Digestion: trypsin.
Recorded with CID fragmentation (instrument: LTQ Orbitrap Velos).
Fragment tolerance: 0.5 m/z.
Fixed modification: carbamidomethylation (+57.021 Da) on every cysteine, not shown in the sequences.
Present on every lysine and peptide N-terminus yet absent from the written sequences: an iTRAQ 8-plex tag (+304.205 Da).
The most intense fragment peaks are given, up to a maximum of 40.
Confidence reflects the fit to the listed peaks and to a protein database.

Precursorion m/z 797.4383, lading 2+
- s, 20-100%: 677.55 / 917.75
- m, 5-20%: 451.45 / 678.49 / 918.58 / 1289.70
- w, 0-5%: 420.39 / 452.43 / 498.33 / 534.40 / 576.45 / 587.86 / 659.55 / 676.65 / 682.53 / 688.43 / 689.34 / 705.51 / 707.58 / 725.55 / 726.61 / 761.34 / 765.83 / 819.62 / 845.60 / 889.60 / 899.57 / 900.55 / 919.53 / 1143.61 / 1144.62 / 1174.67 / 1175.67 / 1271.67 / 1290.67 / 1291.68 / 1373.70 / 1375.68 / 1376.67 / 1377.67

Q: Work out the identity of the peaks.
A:
- b1, 420.39
- y1, 451.45
- y1 isotope, 452.43
- y3 or a3, 677.55
- b3, 705.51
- b5-H2O, 899.57
- b5, 917.75
- b5 isotope, 918.58
- b7, 1143.61
- b7 isotope, 1144.62

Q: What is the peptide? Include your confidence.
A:
#1 DREPDPEK - 0.95

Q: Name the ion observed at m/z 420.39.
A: That's b1 at m/z 420.39, in other words the first residue (D), charge 1+.

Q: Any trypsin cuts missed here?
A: Cleavage did not occur after R2; the total is 1.

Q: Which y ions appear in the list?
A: y1.